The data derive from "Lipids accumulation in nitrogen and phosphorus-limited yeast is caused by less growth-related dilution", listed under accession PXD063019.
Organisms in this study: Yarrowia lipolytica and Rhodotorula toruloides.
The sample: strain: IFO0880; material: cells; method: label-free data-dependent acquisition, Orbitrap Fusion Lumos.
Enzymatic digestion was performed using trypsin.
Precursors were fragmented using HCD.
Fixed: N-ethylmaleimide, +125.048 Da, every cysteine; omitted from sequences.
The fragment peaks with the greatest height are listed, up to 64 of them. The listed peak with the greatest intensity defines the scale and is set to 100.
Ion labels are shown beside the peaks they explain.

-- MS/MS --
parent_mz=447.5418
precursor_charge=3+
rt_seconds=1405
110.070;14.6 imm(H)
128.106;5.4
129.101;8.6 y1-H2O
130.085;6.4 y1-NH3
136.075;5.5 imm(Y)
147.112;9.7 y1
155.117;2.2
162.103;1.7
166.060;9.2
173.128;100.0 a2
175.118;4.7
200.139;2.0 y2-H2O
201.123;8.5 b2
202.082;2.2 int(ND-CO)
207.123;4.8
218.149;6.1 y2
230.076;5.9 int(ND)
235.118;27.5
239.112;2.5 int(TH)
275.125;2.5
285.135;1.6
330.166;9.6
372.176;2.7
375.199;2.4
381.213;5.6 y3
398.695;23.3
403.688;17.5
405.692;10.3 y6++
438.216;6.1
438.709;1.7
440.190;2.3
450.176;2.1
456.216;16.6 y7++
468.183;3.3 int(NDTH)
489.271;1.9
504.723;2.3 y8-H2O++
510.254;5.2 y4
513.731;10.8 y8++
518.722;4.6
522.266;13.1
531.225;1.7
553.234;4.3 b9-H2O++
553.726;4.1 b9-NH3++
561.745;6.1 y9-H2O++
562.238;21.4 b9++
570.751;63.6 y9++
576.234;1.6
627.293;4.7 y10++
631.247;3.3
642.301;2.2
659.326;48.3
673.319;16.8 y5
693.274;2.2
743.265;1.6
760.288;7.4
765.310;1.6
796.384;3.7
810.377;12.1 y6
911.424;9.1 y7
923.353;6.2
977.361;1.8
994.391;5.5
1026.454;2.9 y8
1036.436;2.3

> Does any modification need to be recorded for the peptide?
No.

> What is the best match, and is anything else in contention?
{"SINDTHYEYAK": "99%"}

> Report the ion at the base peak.
m/z 173.128 = a2; the first 2 residues (SI), charge 1+, minus CO.

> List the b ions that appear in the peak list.
b2 and b9.